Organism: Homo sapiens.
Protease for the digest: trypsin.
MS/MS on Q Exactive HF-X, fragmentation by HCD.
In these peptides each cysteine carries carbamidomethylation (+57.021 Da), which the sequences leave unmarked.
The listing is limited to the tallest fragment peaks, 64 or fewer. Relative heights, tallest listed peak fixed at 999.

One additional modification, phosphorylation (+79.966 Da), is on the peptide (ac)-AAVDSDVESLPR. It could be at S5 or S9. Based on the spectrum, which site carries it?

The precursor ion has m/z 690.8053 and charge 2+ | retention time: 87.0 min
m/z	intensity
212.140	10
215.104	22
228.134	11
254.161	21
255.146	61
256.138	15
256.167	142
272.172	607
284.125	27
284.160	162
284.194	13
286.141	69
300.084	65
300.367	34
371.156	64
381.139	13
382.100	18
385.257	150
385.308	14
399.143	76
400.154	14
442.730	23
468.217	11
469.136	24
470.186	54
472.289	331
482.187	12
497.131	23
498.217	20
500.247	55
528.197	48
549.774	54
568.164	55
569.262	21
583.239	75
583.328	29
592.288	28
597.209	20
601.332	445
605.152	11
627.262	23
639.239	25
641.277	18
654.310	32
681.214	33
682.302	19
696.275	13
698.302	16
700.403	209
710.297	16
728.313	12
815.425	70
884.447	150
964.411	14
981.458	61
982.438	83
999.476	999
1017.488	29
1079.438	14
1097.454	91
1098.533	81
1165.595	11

The modification is located at S5, i.e. (ac)-AAVDS(ph)DVESLPR. Supporting ion data: y4 at 472.289, y5 at 601.332 and y6 at 700.403. Fit: S5, not S9.

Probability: 0.99
Peaks accounted for:
999.476,y9-H3PO4
272.172,y2
601.332,y5
472.289,y4
700.403,y6
284.160,b3
385.257,y3
884.447,y8-H3PO4
256.167,a3
1097.454,y9
583.239,b6-H3PO4
815.425,y7
286.141,internal AVD
255.146,y2-NH3
500.247,y9-H3PO4++
549.774,y10-H3PO4++
681.214,b6
442.730,y8-H3PO4++
497.131,internal VDS(ph)D
215.104,internal VD
254.161,y2-H2O
382.100,internal VDS(ph)
964.411,y8-H2O
1079.438,y9-H2O